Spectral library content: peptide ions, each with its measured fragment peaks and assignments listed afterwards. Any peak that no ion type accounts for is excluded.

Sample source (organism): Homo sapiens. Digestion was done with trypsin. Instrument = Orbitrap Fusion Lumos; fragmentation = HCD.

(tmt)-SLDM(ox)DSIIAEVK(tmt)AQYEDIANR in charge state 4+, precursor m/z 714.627
175.118 / 1671 = y1
230.170 / 2111 = whole tag
473.284 / 3081 = y4
545.313 / 3850 = b3
588.309 / 1368 = y5
692.346 / 1458 = b4
717.353 / 1273 = y6
718.888 / 2493 = y10^2
768.423 / 2703 = y11^2
807.375 / 2546 = b5
832.942 / 4116 = y12^2
868.461 / 10000 = y13^2
876.397 / 3887 = b6-H2O
880.416 / 2585 = y7
894.407 / 5459 = b6
925.004 / 8896 = y14^2
981.549 / 1617 = y15^2
1007.492 / 4978 = b7
1079.508 / 1727 = y9
P(correct): 99%

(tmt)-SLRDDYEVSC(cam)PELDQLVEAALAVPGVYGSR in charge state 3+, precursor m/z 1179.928
408.725 / 1148 = b5^2
701.413 / 1157 = b4
718.350 / 1526 = y7-NH3
735.377 / 10000 = y7
816.440 / 1459 = b5
834.441 / 2764 = y8
840.891 / 1681 = b12^2
905.483 / 4885 = y9
954.946 / 3474 = b14^2
1018.564 / 2676 = y10
1018.974 / 2544 = b15^2
1075.517 / 1769 = b16^2
1076.014 / 4114 = b16^2 isotope
1089.602 / 3455 = y11
1108.544 / 1256 = b7
1160.638 / 2949 = y12
1161.641 / 3337 = y12 isotope
1207.606 / 1301 = b8
1289.678 / 3354 = y13
1290.678 / 3977 = y13 isotope
1388.748 / 2188 = y14
1389.745 / 2542 = y14 isotope
P(correct): 99%

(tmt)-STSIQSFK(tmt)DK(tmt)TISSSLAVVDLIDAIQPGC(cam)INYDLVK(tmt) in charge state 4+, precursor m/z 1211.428
230.170 / 907 = whole tag
315.111 / 1081 = internal-PGC(cam)
376.274 / 2500 = y1
475.343 / 1391 = y2
588.424 / 2104 = y3
703.451 / 1328 = y4
704.377 / 1763 = y10^2
726.909 / 802 = b9^2
759.400 / 789 = y11-H2O^2
759.896 / 1094 = y11-NH3^2
762.428 / 507 = b15^3
823.805 / 3016 = b17^3
856.828 / 3831 = b18^3
866.510 / 1028 = y5
889.849 / 1440 = b19^3
890.184 / 3285 = b19^3 isotope
928.191 / 10000 = b20^3
965.887 / 1852 = b21^3
980.548 / 1962 = y6
1003.588 / 758 = b22^3
1041.922 / 3803 = b23^3
1042.256 / 7967 = b23^3 isotope
1065.603 / 896 = b24^3
1093.626 / 692 = y7
1199.685 / 663 = b16^2
1235.203 / 1447 = b17^2
1284.742 / 922 = b18^2
1334.275 / 499 = b19^2
1334.766 / 1017 = b19^2 isotope
1391.783 / 1561 = b20^2
1407.736 / 5811 = y10
1518.769 / 934 = y11-NH3
1535.789 / 711 = y11
P(correct): 99%

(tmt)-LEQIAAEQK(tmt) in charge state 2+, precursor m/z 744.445
230.169 / 10000 = whole tag
315.259 / 1237 = a1
343.255 / 2189 = b1
376.275 / 2433 = y1
444.301 / 811 = a2
472.296 / 2892 = b2
504.334 / 2396 = y2
572.362 / 1190 = a3
600.355 / 4030 = b3
633.376 / 984 = y3
685.443 / 1057 = a4
704.417 / 1473 = y4
713.440 / 2439 = b4
775.451 / 3124 = y5
784.476 / 1925 = b5
855.516 / 1507 = b6
888.540 / 653 = y6
984.555 / 1285 = b7
999.566 / 628 = y7-NH3
P(correct): 99%

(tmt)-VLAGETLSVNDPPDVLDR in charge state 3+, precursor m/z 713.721
175.119 / 1328 = y1
230.170 / 642 = whole tag
290.146 / 323 = y2
329.240 / 578 = b1
357.693 / 442 = y6^2
403.231 / 421 = y3
406.220 / 1488 = y7^2
442.323 / 829 = b2
502.299 / 1544 = y4
513.359 / 1078 = b3
570.382 / 1015 = b4
617.325 / 632 = y5
637.321 / 555 = internal-PPDVLD
671.430 / 499 = a5
699.424 / 3928 = b5
772.473 / 383 = a6
782.459 / 1752 = b6-H2O
793.423 / 447 = y7-H2O
794.409 / 455 = y7-NH3
800.471 / 3572 = b6
811.430 / 10000 = y7
913.553 / 861 = b7
982.576 / 2202 = b8-H2O
1000.584 / 927 = b8
1040.500 / 693 = y9
1209.577 / 264 = y11-NH3
1328.725 / 270 = b11
P(correct): 99%

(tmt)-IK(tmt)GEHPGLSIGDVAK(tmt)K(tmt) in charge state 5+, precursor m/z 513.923
110.071 / 717 = imm H
155.081 / 1015 = internal-PG
230.170 / 980 = whole tag
268.165 / 557 = internal-PGL
341.883 / 812 = b5^3
355.198 / 479 = internal-PGLS
376.276 / 681 = y1
393.242 / 2917 = b7^3
402.789 / 850 = y3^2
430.936 / 660 = b8^3
443.792 / 3789 = b4^2
452.324 / 2324 = y4^2
459.947 / 839 = b9^3
509.838 / 1111 = y5^2
512.321 / 10000 = b5^2
538.348 / 8569 = y6^2
589.358 / 1174 = b7^2
594.889 / 2375 = y7^2
638.406 / 5166 = y8^2
645.899 / 428 = b8^2
680.411 / 829 = b9-H2O^2
694.947 / 1486 = y9^2
723.459 / 1804 = y10^2
886.574 / 552 = b4
P(correct): 99%